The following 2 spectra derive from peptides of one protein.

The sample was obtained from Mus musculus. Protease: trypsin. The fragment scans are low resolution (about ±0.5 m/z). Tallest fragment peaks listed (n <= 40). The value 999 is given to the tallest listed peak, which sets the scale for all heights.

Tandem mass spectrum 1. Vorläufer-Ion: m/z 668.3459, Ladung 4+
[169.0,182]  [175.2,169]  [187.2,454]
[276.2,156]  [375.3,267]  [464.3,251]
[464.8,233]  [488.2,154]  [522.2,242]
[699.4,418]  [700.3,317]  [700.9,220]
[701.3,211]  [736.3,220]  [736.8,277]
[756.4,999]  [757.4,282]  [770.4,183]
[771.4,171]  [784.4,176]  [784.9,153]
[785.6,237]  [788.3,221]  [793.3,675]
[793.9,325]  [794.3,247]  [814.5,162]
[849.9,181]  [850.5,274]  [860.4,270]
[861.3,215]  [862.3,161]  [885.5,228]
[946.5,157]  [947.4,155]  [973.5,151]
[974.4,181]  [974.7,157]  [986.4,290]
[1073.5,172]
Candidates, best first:
1) TLEREAC[Carbamidomethyl]IINANKDDRPEGLSLR (99%)
Marked peaks:
[169.0,182][none]  [175.2,169][y1+]  [187.2,454][a2+]
[276.2,156][none]  [375.3,267][y3+]  [464.3,251][y8++]
[464.8,233][none]  [488.2,154][y4+]  [522.2,242][none]
[699.4,418][none]  [700.3,317][none]  [700.9,220][y12++]
[701.3,211][none]  [736.3,220][y13++]  [736.8,277][none]
[756.4,999][none]  [757.4,282][none]  [770.4,183][none]
[771.4,171][none]  [784.4,176][none]  [784.9,153][none]
[785.6,237][none]  [788.3,221][none]  [793.3,675][y14++]
[793.9,325][none]  [794.3,247][none]  [814.5,162][none]
[849.9,181][y15++]  [850.5,274][none]  [860.4,270][b7+]
[861.3,215][none]  [862.3,161][none]  [885.5,228][none]
[946.5,157][none]  [947.4,155][none]  [973.5,151][b8+]
[974.4,181][none]  [974.7,157][none]  [986.4,290][y17++]
[1073.5,172][none]

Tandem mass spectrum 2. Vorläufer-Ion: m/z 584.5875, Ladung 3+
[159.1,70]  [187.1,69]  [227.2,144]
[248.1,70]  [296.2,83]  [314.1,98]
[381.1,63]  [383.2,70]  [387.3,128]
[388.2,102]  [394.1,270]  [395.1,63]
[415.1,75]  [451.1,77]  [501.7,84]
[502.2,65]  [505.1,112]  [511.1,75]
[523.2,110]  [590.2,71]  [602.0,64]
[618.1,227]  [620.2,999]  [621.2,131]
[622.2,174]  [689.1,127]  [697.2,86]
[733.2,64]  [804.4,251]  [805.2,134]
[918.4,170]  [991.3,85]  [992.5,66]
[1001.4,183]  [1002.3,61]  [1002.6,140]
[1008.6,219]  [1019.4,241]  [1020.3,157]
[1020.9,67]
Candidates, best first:
1) DRC[Carbamidomethyl]WADNTLPEC[Carbamidomethyl]SK (99%)
Marked peaks:
[159.1,70][Imm-W]  [187.1,69][none]  [227.2,144][none]
[248.1,70][none]  [296.2,83][none]  [314.1,98][none]
[381.1,63][none]  [383.2,70][none]  [387.3,128][none]
[388.2,102][none]  [394.1,270][y3+]  [395.1,63][y3+ M+1]
[415.1,75][b3-NH3+]  [451.1,77][none]  [501.7,84][none]
[502.2,65][none]  [505.1,112][y4-H2O+]  [511.1,75][none]
[523.2,110][y4+]  [590.2,71][a4+]  [602.0,64][none]
[618.1,227][b4+]  [620.2,999][y5+]  [621.2,131][y5+ M+1]
[622.2,174][none]  [689.1,127][b5+]  [697.2,86][none]
[733.2,64][y6+]  [804.4,251][b6+]  [805.2,134][b6+ M+1]
[918.4,170][b7+]  [991.3,85][none]  [992.5,66][none]
[1001.4,183][b8-H2O+]  [1002.3,61][none]  [1002.6,140][none]
[1008.6,219][none]  [1019.4,241][b8+]  [1020.3,157][b8+ M+1]
[1020.9,67][none]

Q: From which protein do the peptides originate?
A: Afamin (Afm, O89020).

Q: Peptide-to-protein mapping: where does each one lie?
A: DRCWADNTLPECSK (75-88), TLEREACIINANKDDRPEGLSLR (307-329).

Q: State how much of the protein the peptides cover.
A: Coverage 6% (37/608 residues).